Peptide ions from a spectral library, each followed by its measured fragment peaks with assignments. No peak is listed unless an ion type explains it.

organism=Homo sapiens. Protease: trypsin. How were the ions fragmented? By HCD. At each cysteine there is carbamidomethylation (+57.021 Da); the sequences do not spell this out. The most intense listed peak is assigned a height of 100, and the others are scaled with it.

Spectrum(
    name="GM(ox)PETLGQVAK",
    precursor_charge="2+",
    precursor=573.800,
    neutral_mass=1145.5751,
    ms2=[(942.532, 100, "y9"), (471.770, 60, "y9(2+)"), (716.434, 31, "y7"), (205.066, 30, "b2"), (227.104, 16, "int PE"), (845.477, 16, "y8"), (502.301, 15, "y5"), (462.765, 12, "y9-18(2+)"), (199.109, 11, "int PE-28"), (615.389, 10, "y6"), (626.320, 8, "int PETLGQ"), (328.152, 8, "int PET"), (541.799, 8, "precursor-64(2+)"), (218.151, 6, "y2"), (147.114, 5, "y1"), (925.519, 5, "y9-18 13C"), (924.520, 4, "y9-18"), (141.067, 4, "b2-64"), (317.220, 4, "y3"), (129.103, 2, "y1-18"), (310.141, 2, "int PET-18"), (441.237, 2, "int PETL"), (130.087, 2, "y1-17"), (285.159, 1, "int GQV"), (400.220, 1, "int TLGQ")]
)
How sure: near certain, 99%